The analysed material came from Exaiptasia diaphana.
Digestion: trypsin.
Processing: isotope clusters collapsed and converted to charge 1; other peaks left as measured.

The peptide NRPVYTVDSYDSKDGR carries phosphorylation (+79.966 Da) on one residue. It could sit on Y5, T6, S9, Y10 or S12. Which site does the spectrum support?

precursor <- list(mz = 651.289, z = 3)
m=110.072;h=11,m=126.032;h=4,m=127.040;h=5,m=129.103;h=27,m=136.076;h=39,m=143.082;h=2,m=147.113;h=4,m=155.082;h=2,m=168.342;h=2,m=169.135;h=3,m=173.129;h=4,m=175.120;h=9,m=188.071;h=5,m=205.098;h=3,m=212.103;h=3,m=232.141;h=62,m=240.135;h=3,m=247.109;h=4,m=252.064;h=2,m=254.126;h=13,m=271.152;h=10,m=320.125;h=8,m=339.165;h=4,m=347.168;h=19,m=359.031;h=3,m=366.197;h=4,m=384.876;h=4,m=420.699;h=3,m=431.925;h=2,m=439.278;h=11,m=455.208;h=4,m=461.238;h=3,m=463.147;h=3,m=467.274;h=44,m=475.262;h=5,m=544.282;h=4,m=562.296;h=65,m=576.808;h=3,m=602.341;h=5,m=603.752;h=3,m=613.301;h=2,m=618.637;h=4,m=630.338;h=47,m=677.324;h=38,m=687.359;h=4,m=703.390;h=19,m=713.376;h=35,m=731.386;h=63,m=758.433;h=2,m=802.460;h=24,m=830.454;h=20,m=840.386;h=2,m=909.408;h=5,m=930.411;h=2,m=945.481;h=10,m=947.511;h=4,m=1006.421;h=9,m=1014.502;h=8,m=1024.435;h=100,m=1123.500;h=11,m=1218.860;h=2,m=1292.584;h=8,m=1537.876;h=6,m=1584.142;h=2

The signal assigned to y7++ at 420.699 and y7 at 840.386 is compatible with S9 and not with Y10. The fragment evidence, b6 at 731.386, b7 at 830.454 and b8 at 945.481, agrees with S9 but not with T6. The ions y6++ at 339.165, y5 at 562.296 and y6 at 677.324 fit S9 and not S12. The modification is placed on S9, which gives NRPVYTVDS[Phospho]YDSKDGR.

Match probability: 99%
Annotated peaks: 1024.44: y9-H3PO4, 562.30: y5, 731.39: b6, 232.14: y2, 630.34: b5, 467.27: b4, 677.32: y6, 713.38: b6-H2O, 802.46: a7, 830.45: b7, 347.17: y3, 703.39: a6, 254.13: b2-NH3, 439.28: a4, 1123.50: y10-H3PO4, 945.48: b8, 271.15: b2, 175.12: y1, 1014.50: b9-H3PO4, 1292.58: b11-H3PO4, 909.41: y8-H3PO4, 602.34: a5, 475.26: y4, 366.20: b6++, 618.64: precursor-H3PO4+++, 455.21: y8-H3PO4++, 339.17: y6++, 544.28: y5-H2O, 420.70: y7++, 461.24: int PVYT, 840.39: y7